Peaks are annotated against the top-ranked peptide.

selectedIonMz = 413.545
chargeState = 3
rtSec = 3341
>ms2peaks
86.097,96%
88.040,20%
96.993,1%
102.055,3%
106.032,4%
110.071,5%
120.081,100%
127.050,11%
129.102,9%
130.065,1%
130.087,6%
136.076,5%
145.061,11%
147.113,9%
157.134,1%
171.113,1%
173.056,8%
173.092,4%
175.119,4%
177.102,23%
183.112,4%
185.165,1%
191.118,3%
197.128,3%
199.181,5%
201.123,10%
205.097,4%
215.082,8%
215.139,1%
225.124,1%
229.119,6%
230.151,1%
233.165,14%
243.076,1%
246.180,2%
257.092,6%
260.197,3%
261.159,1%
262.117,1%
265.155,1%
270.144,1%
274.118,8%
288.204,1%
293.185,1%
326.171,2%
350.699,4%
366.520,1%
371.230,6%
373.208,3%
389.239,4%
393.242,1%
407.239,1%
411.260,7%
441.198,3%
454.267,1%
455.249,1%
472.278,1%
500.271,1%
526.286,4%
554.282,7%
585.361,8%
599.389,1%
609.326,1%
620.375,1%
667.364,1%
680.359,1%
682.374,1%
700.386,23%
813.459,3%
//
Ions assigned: b2 +SG = 145.061; b4 +IL = 371.230; b5 +T = 472.278; b6 +L = 585.361; b7 +D = 700.386; b2-H2O = 127.050; b5-H2O = 454.267; b7-H2O = 682.374; a3 = 230.151; imm(L/I) = 86.097; imm(D) = 88.040; imm(Y) = 136.076
Peptide candidates:
1) SGILTLDKDYN: medium

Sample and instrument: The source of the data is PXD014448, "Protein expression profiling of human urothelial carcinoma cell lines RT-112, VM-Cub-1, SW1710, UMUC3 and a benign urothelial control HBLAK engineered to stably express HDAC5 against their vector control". Sampled organism(s): Homo sapiens. The study examines how stable lentiviral overexpression of HDAC5 changes the proteome of four urothelial carcinoma cell lines (RT112, VM-Cub-1, SW1710, UM-UC-3), each compared with its vector-only control. A benign immortalized urothelial cell line (HBLAK) with vector only was included as a non-cancerous reference. Recorded for this sample: strain: RT-112; material: cultured cells; genotype: empty vector control; health: urothelial carcinoma; medium: DMEM GlutaMAX with 10% fetal calf serum. The proteins underwent trypsin digestion. The instrument in this experiment was Q Exactive; ions were fragmented by HCD.